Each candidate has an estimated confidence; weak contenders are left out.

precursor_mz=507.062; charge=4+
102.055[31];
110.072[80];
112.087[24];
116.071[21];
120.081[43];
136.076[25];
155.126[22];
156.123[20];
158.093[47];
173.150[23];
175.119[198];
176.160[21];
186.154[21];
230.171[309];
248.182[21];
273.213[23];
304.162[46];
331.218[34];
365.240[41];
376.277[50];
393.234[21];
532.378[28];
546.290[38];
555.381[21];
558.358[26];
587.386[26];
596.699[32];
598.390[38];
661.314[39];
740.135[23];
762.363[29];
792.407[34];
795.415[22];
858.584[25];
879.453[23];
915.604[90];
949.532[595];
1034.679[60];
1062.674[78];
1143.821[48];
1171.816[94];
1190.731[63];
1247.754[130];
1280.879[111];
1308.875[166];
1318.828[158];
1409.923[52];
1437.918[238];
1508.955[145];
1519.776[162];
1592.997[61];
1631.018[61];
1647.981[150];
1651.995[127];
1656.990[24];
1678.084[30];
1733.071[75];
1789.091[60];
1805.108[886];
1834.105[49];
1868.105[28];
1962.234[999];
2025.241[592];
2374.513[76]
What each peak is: y1 175.119, y2 532.378, b1 331.218, b4 858.584, b5 915.604, b6 1062.674, b7 1190.731, b8 1247.754, y1-NH3 158.093, y11-CH4SO 1631.018, b11-NH3 1834.105, a6 1034.679, parent 2025.241, imm R-NH3 112.087, imm F 120.081, tag ion 230.171
Best candidate: [+229.1629]-TIGK[+229.1629]GFQGVM[+15.9949]K[+229.1629]R
ID confidence: 90%
Mods: a TMT 6/10/11-plex tag on the N-terminus, a TMT 6/10/11-plex tag on K4, oxidation on M10 and a TMT 6/10/11-plex tag on K11
Chemical formula: C82[13C]12H160N21[15N]3O22S
Intensity explained: 26%
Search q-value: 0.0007
From protein: Large ribosomal subunit protein uL3m (MRPL3, P09001)
Residues: 210-221
Species: Homo sapiens
Observed mass: 2024.219 Da
Residues whose order the peaks leave open: I2-K4, V9-M10

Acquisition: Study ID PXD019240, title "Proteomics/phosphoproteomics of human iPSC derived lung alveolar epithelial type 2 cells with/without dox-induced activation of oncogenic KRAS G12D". The sample was prepared from Homo sapiens. Sample conditions: strain: iPSC line with NKX2-1 GFP and SFTPC tdTomato reporters; material: iPSC-derived alveolar epithelial type 2 cells; genotype: doxycycline-inducible KRAS G12D in AAVS1; extract: whole proteome; tmt mix: doxycycline vs vehicle. Proteolytic enzyme: trypsin. The instrument used was Q Exactive HF-X. The software merged each recognised isotope cluster into one peak at charge 1.